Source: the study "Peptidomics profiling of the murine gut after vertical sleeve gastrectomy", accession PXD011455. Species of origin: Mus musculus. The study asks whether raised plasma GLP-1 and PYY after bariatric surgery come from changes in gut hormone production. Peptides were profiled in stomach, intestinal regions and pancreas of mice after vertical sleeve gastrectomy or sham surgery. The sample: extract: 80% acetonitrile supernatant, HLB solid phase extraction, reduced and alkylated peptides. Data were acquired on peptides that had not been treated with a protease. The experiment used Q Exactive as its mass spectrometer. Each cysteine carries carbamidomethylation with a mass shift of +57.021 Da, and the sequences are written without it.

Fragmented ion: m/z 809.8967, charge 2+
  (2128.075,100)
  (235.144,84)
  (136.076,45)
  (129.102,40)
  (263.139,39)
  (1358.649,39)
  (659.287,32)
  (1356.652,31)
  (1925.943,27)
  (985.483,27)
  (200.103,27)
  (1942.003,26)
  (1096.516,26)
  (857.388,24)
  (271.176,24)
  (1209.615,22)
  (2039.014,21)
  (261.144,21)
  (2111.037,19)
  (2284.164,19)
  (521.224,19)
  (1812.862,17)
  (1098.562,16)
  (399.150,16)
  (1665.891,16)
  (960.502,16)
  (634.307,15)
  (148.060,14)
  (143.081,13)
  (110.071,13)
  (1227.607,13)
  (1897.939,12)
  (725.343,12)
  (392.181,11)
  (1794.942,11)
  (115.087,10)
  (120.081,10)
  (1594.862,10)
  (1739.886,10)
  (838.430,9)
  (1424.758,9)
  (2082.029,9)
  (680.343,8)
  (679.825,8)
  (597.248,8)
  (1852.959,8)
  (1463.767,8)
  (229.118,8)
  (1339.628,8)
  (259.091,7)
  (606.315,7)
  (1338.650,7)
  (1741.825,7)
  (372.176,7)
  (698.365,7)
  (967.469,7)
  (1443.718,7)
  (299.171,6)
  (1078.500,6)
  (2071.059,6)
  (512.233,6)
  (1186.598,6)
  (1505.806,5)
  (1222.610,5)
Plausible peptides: {"YVEELKPTPEGDLE": "confident"}
Formula: C72H111N15O27
Calculated monoisotopic mass: 1617.7774 Da
Matched intensity: 48%
Protein: Beta-lactoglobulin (LGB, P02754)
Residues: 58-71
Protein's organism: Bos taurus
Fragment annotation: 136.076 [Imm-Y]; 148.060 [y1]; 229.118 [VE internal]; 235.144 [a2]; 259.091 [EE internal]; 261.144 [y2]; 263.139 [b2]; 372.176 [EEL internal]; 392.181 [b3]; 399.150 [PEGD internal]; 512.233 [PEGDL internal]; 521.224 [b4]; 597.248 [PTPEGD internal]; 606.315 [a5]; 634.307 [b5]; 659.287 [y6]; 679.825 [b12²⁺]; 857.388 [y8]; 960.502 [b8]; 967.469 [y9-H2O]; 985.483 [y9]; 1098.562 [y10]; 1186.598 [b10]; 1227.607 [y11]; 1338.650 [y12-H2O]; 1339.628 [y12-NH3]; 1356.652 [y12]; 1358.649 [b12]